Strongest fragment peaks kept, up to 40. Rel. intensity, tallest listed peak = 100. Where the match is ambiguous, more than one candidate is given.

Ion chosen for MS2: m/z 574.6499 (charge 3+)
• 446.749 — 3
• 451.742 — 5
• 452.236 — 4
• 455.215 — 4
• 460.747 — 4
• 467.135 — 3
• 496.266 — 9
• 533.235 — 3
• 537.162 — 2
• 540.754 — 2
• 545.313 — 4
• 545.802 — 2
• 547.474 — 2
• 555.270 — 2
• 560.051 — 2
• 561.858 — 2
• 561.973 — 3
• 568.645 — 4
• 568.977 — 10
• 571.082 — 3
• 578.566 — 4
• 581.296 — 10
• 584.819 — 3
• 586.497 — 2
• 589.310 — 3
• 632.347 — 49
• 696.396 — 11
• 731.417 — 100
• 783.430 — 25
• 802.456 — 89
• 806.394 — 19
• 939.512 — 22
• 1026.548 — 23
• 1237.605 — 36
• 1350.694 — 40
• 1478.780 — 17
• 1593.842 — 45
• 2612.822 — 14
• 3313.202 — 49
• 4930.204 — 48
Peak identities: 545.31 is y5, 632.35 is y6 +S, 731.42 is y7 +V, 802.46 is y8 +A, 939.51 is y9 +H, 1026.55 is y10 +S, 1593.84 is y15, 696.40 is b6, 783.43 is b7 +S, 460.75 is b8++ +H, 496.27 is b9++ +A, 545.80 is b10++ +V, 1478.78 is b14, 451.74 is b8-H2O++, 452.24 is b8-NH3++, 568.65 is parent-H2O+++, 568.98 is parent-NH3+++, 455.22 is internal PEEV
Possible sequences:
1. KPEEVISHAVSGMLPK	near certain, 99%
Modified residues: none | Elemental formula: C76H128N20O23S | Monoisotopic mass: 1720.9182 Da | Mass error: +5.6 ppm | Intensity explained: 63% | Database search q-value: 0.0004 | Protein match: Large ribosomal subunit protein uL13 (rplM, Q18CJ1) | Organism: Clostridioides difficile | Measured neutral mass: 1720.928 Da | Order not fixed by the main ion series: P2-I6, G12-L14, P15-K16

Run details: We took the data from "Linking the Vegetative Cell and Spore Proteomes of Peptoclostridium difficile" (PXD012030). The sample was prepared from Clostridioides difficile 630. The study compares the proteomes of Peptoclostridium difficile vegetative cells and spores. 15N-labelled vegetative cells are mixed with unlabelled spores for relative quantification of proteins shared or specific to each cell form. Bead-beating lysis, reduction/alkylation, Lys-C/trypsin digestion, C18 desalting, ZIC-HILIC fractionation into 10 fractions; nanoLC C18 (120 min gradient) on Apex Ultra 7 T FT-ICR, data-dependent MS/MS; 15N metabolic labelling of vegetative cells. Recorded for this sample: strain: 630; method: 15N metabolic labelling; ZIC-HILIC fractionation; nanoLC FT-ICR MS/MS. Digestion protease: trypsin.